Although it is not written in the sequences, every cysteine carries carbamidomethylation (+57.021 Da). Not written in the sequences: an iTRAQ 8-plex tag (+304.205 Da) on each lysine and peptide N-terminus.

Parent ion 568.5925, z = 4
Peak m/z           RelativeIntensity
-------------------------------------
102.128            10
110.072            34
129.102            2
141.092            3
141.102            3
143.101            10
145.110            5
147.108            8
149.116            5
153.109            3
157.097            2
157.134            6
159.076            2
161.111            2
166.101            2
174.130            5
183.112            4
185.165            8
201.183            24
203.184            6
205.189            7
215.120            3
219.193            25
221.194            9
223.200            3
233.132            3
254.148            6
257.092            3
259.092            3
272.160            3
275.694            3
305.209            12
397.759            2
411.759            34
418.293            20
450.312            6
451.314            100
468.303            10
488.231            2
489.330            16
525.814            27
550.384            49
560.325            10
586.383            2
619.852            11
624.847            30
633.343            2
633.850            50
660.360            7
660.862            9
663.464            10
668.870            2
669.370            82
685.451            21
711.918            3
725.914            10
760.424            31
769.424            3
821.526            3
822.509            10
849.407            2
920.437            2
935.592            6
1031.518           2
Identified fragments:
Imm-H	110.072
int. SA	159.076
int. AIS-H2O	254.148
int. AIS	272.160
y2++	275.694
whole tag	305.209
b5++	411.759
b1+	418.293
y1+	451.314
b6++	468.303
b2+	489.330
b7++	525.814
y2+	550.384
b8-H2O++	560.325
b3+	586.383
b9-H2O++	624.847
b9++	633.850
b10-H2O++	660.360
b10-H2O++ isotope	660.862
y3+	663.464
b10++	669.370
b4+	685.451
b11++	725.914
b12-H2O++	760.424
b12++	769.424
y5+	821.526
b5+	822.509
b6+	935.592
Suggested sequence: IAPVHIDSEAISALVK
Probability correct: 0.99
PTMs: only the fixed ones; Molecular formula: C89[13C]14H175N25[15N]2O29; Backbone bonds with an ion: 14 of 15; Neutral mass: 2270.341 Da

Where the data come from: enzyme=trypsin. Recorded on Q Exactive.